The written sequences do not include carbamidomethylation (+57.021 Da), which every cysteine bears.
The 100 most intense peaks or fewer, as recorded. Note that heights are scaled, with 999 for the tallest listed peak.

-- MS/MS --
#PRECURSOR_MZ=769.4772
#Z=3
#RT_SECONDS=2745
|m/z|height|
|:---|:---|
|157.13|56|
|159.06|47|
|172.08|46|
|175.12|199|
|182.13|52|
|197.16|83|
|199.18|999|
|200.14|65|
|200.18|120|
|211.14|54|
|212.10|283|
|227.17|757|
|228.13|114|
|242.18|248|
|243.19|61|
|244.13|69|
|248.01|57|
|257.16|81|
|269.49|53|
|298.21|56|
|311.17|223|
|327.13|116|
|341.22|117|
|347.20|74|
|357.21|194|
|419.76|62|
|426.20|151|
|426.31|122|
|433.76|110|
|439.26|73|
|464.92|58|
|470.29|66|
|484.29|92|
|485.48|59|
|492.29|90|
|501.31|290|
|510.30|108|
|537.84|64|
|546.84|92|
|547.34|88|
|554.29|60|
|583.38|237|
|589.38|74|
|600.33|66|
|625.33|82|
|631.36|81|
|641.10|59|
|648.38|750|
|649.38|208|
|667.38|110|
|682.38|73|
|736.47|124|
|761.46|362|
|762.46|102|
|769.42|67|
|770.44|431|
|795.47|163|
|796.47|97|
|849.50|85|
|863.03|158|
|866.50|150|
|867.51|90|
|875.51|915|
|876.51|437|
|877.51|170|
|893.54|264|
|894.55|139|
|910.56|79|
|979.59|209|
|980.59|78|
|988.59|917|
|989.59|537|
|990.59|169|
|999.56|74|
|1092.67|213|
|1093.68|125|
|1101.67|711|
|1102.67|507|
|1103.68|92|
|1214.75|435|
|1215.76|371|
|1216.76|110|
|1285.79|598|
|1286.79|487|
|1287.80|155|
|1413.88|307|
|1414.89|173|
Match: IILKDPNVKAILINIFGGIVR
Confidence in the match: very high
Chemical formula: C109H188N28O26; Monoisotopic mass: 2305.4250 Da; Share of listed intensity explained: 82%; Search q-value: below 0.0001; From protein: Succinate--CoA ligase [ADP-forming] subunit beta (sucC, A5FHX8); Position in protein: 313-333; Protein's organism: Flavobacterium johnsoniae; Neutral mass: 2305.410 Da; Order not fixed by the main ion series: L3-D5, P6-V8, G17-V20
Annotation:
ion	m/z
y1	175.12
a2	199.18
int. KA	200.14
a2 13C	200.18
int. PN	212.10
b2	227.17
int. IN	228.13
int. LK	242.18
int. LK 13C	243.19
int. KD	244.13
y2-NH3	257.16
int. AIL	298.21
int. PNV	311.17
int. DPN	327.13
int. LIN	341.22
int. LKD	357.21
int. DPNV	426.20
int. KAIL	426.31
int. PNVK	439.26
int. ILKD	470.29
y5-NH3	484.29
y5	501.31
int. PNVKA	510.30
b10-H2O++	537.84
b10++	546.84
b10++ 13C	547.34
b5	583.38
y6-NH3	631.36
y6	648.38
y6 13C	649.38
y7	761.46
y7 13C	762.46
y8	875.51
y8 13C	876.51
y8 13C2	877.51
b8	893.54
b8 13C	894.55
y9	988.59
y9 13C	989.59
y9 13C2	990.59
b10	1092.67
b10 13C	1093.68
y10	1101.67
y10 13C	1102.67
y10 13C2	1103.68
y11	1214.75
y11 13C	1215.76
y11 13C2	1216.76
y12	1285.79
y12 13C	1286.79
y12 13C2	1287.80
y13	1413.88
y13 13C	1414.89

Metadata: Sample origin: Flavobacterium johnsoniae UW101. Sample conditions: strain: UW101; material: soluble fraction; extract: SDS-PAGE gel bands, trypsin digest. The sample was digested using trypsin. Run on Orbitrap Fusion Lumos.